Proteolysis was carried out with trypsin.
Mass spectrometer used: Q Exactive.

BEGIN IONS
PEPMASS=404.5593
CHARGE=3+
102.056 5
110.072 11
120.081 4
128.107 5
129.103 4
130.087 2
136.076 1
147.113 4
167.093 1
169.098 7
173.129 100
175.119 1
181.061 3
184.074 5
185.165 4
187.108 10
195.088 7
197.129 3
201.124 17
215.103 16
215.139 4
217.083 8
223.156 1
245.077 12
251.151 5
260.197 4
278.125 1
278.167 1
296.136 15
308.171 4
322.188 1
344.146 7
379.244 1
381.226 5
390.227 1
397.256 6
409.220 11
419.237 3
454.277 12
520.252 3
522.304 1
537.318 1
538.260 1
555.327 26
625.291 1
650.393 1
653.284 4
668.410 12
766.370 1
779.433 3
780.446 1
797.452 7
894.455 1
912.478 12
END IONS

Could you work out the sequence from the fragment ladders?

The 3+ precursor ion, m/z 404.5593, has neutral mass 1210.656 Da.

The y series is read from the C-terminus and starts from water plus a proton (19.018):
y1 147.113: +128.095 = K
y2 260.197: +113.084 = L/I
y3 397.256: +137.059 = H
y4 454.277: +57.021 = G
y5 555.327: +101.050 = T
y6 668.410: +113.083 = L/I
y7 797.452: +129.042 = E
y8 912.478: +115.026 = D
Step from the last y ion to MH+: 299.19 = an unassigned stretch

Partial sequence: [299.19]DELTGHLK. Each L may be isoleucine.

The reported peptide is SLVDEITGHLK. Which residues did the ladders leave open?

299.19 = SLV (calculated 299.185)
Whole peptide: calculated 1210.656 Da, measured 1210.656.

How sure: 0.99
Peak assignments: 147.11: y1, 260.20: y2, 397.26: y3, 454.28: y4, 555.33: y5, 278.17: y5++, 668.41: y6, 797.45: y7, 912.48: y8, 201.12: b2, 129.10: y1-H2O, 130.09: y1-NH3, 379.24: y3-H2O, 537.32: y5-H2O, 650.39: y6-H2O, 390.23: y7-H2O++, 173.13: a2, 167.09: int GH-CO, 187.11: int VD-CO, 195.09: int GH, 197.13: int IT-H2O, 215.10: int VD, 215.14: int IT, 217.08: int DE-CO, 223.16: int HL-CO, 245.08: int DE, 251.15: int HL, 278.13: int TGH-H2O, 296.14: int TGH, 308.17: int GHL, 344.15: int VDE, 409.22: int ITGH, 102.06: imm E, 110.07: imm H